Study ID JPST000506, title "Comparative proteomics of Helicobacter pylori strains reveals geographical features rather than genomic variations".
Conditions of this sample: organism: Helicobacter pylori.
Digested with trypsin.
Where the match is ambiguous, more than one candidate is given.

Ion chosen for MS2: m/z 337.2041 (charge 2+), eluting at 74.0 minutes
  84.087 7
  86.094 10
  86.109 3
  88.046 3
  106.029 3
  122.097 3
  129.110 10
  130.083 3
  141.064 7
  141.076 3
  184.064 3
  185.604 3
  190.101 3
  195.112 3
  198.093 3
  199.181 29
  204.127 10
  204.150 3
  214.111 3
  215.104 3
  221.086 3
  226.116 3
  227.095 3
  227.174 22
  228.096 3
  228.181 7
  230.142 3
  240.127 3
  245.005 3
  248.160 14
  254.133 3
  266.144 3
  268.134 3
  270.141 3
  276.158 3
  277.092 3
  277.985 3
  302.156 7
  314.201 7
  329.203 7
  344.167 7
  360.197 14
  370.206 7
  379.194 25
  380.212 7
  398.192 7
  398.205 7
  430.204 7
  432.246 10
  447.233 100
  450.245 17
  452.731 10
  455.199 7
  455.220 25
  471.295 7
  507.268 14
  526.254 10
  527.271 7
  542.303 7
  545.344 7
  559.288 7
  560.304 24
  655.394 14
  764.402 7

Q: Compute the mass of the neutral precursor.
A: 672.394 Da. Working: subtract the proton mass 1.00728 from the m/z, then multiply by 2.

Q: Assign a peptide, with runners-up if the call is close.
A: ILSGARG
Confidence in the match: 98%

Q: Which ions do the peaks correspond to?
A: 447.23 y5+ | 199.18 a2+ | 560.30 y6+ | 227.17 b2+ | 360.20 y4+ | 86.09 immonium L/I | 129.11 immonium R | 228.18 b2+ isotope | 314.20 b3+ | 430.20 y5-NH3+ | 542.30 y6-H2O+

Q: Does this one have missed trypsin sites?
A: It contains 1, located after R6.

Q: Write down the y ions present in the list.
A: y4, y5 and y6.